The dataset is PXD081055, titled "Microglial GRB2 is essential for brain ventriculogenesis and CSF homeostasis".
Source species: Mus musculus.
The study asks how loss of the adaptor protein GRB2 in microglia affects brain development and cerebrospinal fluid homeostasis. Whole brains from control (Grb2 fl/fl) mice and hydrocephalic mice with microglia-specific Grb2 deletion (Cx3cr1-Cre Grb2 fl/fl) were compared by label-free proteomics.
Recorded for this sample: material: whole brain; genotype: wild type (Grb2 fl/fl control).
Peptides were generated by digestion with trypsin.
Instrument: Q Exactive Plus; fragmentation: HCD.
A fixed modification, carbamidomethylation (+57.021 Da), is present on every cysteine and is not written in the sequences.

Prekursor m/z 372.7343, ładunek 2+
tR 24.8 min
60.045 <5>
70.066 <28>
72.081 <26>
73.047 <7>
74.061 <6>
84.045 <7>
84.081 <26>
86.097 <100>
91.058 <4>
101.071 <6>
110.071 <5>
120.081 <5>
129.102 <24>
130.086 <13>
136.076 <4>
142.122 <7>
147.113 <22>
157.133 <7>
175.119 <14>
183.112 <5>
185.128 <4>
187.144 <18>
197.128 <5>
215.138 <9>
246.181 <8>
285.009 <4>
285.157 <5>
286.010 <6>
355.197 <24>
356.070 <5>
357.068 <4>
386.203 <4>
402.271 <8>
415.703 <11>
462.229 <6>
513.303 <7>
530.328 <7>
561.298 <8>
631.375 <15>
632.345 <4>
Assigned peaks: 147.113 -> y1 +K | 246.181 -> y2 +V | 402.271 -> y4 +GV | 530.328 -> y5 +Q | 631.375 -> y6 +T | 215.138 -> b2 +LT | 129.102 -> y1-H2O | 130.086 -> y1-NH3 | 513.303 -> y5-NH3 | 197.128 -> b2-H2O | 187.144 -> a2 | 285.157 -> QGV internal | 386.203 -> TQGV internal | 72.081 -> imm(V) | 74.061 -> imm(T) | 84.045 -> imm(Q-NH3) | 84.081 -> imm(K-NH3) | 86.097 -> imm(L/I) | 101.071 -> imm(Q)
Plausible peptides: {"LTQGVVK": "99%"}
Formula: C33H61N9O10; Monoisotopic mass: 743.4541 Da; Mass error: -0.1 ppm; Protein: NEDD8-activating enzyme E1 catalytic subunit (Uba3, Q8C878); Observed mass: 743.454 Da